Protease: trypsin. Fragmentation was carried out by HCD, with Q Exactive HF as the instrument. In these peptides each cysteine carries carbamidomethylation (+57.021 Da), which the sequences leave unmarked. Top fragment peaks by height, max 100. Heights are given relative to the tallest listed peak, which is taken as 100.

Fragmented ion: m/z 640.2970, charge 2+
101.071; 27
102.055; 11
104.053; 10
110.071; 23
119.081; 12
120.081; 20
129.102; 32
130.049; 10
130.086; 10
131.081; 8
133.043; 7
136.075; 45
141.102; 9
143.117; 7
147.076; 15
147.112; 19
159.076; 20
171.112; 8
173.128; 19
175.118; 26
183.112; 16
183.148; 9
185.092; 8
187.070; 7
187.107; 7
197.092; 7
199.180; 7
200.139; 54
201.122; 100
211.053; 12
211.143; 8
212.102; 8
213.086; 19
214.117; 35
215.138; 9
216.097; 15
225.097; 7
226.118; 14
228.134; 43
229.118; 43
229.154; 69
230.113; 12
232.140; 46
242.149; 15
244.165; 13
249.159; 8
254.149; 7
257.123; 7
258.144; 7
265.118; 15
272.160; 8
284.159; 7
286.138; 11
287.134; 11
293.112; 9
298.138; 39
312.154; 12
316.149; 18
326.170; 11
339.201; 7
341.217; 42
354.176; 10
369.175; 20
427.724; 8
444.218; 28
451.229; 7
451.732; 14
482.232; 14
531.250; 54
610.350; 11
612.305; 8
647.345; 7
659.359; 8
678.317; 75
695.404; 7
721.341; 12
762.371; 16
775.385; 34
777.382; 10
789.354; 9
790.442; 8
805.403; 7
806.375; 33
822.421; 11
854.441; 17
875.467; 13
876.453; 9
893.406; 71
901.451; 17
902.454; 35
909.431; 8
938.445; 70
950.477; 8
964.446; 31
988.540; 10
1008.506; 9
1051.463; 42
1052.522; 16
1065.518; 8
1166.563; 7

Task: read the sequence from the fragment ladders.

Precursor: m/z 640.2970; charge: 2+; neutral mass: 1278.579 Da.

y series, C-terminal end first, starting from the mass of water plus a proton (19.018):
y1 175.118: +156.100 = R
y2 232.140: +57.022 = G
y4 444.218: +212.078 = a gap that could be D + P
y5 531.250: +87.032 = S
y6 678.317: +147.067 = F
y7 806.375: +128.058 = Q
y8 893.406: +87.031 = S
y9 964.446: +71.040 = A
Subtracting the last y ion from MH+: 315.14 = a gap that could be E + W

Reading the b ions from the N-terminus, with a proton (1.007) as the start:
b2 229.118: +228.111 = a gap that could be D + L/I, or E + V, or M + P
b3 316.149: +87.031 = S

These singly charged ions give only part of the sequence: <228.111>SASQFS<212.078>GR.

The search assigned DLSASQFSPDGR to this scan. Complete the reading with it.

228.111: DL, 228.111 by calculation
212.078: PD, 212.080 by calculation
Calculated mass 1278.584 Da; observed 1278.579 Da.

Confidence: very high, 99%
Assigned peaks: 175.118 is y1, 232.140 is y2, 444.218 is y4, 531.250 is y5, 678.317 is y6, 806.375 is y7, 893.406 is y8, 964.446 is y9, 229.118 is b2, 316.149 is b3, 789.354 is y7-NH3, 298.138 is b3-H2O, 369.175 is b4-H2O, 201.122 is a2, 254.149 is internal-LSA-H2O, 272.160 is internal-LSA, 287.134 is internal-ASQ, 101.071 is imm Q, 120.081 is imm F